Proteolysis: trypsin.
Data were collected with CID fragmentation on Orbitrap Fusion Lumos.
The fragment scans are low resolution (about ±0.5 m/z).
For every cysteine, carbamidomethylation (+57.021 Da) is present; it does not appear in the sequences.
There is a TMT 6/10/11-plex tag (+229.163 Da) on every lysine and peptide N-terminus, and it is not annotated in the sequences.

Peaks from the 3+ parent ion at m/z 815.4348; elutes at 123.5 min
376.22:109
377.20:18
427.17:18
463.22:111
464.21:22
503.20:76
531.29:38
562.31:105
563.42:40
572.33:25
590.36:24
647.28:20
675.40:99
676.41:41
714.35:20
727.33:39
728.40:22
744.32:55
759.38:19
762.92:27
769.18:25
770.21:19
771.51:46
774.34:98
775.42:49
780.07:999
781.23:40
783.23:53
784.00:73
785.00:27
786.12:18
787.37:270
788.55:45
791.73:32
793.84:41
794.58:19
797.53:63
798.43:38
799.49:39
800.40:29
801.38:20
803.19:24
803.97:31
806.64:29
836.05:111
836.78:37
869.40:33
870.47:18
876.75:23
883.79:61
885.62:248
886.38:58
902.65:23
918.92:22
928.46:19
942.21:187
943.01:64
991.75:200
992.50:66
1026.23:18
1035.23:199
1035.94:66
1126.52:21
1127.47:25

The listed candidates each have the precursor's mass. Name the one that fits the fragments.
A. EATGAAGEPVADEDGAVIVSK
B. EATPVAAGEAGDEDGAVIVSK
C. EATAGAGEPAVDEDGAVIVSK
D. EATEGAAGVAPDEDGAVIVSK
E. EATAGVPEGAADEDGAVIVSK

B, i.e. EATPVAAGEAGDEDGAVIVSK.

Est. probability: 99%
Peaks accounted for: 780.07 = y14-NH3^2+ | 885.62 = b17^2+ | 991.75 = b19^2+ | 1035.23 = b20^2+ | 942.21 = b18^2+ | 463.22 = y2 | 836.05 = b16^2+ | 376.22 = y1 | 562.31 = y3 | 675.40 = y4 | 774.34 = y5 | 775.42 = y5 M+1 | 676.41 = y4 M+1 | 563.42 = y3 M+1 | 727.33 = b5 | 531.29 = b3 | 869.40 = b7 | 902.65 = y7 | 728.40 = b5 M+1 | 464.21 = y2 M+1 | 1126.52 = b10 | 714.35 = b13^2+ | 870.47 = b7 M+1 | 377.20 = y1 M+1